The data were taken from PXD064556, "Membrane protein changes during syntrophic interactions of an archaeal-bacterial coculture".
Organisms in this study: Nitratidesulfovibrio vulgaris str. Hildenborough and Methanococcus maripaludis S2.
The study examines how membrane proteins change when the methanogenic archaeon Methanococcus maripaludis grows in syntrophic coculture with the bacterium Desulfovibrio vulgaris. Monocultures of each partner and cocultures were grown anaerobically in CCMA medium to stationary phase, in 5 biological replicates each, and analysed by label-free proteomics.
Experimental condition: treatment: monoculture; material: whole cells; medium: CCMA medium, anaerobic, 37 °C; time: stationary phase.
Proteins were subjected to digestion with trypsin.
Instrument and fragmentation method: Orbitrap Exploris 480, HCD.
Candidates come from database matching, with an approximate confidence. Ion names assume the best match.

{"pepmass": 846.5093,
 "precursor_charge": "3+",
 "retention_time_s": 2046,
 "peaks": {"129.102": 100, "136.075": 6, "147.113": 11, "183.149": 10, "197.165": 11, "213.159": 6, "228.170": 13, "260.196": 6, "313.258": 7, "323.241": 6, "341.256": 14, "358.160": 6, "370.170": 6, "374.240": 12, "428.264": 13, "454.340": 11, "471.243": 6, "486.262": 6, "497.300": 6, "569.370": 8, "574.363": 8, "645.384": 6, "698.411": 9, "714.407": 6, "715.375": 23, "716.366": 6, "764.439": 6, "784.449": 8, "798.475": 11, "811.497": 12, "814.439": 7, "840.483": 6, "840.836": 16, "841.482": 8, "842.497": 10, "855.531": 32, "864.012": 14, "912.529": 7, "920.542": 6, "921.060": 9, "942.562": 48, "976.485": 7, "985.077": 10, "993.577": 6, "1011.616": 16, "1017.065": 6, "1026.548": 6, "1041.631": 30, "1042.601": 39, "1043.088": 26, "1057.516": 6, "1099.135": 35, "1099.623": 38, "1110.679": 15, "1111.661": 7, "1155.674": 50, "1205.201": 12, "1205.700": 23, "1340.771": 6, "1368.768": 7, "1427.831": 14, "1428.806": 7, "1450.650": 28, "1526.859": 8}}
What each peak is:
y1-H2O 129.102
y1 147.113
int. VI 213.159
b2 228.170
y2 260.196
a3 313.258
b3-H2O 323.241
b3 341.256
int. LDE 358.160
y3 374.240
y8^2 428.264
b4 454.340
int. ILDE 471.243
b9-H2O^2 497.300
b5 569.370
y5 574.363
y6 645.384
b6 698.411
y14^2 714.407
b15^2 798.475
b7 811.497
prec-H2O^3 840.483
prec-NH3^3 840.836
y8 855.531
y17^2 864.012
b8 912.529
y18^2 920.542
y9 942.562
y19^2 985.077
b9 1011.616
y10 1041.631
y20^2 1042.601
y21^2 1099.135
b10 1110.679
y22^2 1155.674
y23^2 1205.201
y23^2 M+1 1205.700
y13 1340.771
b13 1368.768
y14 1427.831
Plausible peptides:
1. KVILDEITVVSGNKVSPLASINLK - 99%
Chemical formula: C114H201N29O35
Theoretical neutral mass: 2536.4840 Da
Explained intensity: 72%
From protein: Putative (R)-citramalate synthase CimA (cimA, Q6LYH3)
Position in protein: 375-398
Precursor neutral mass: 2536.506 Da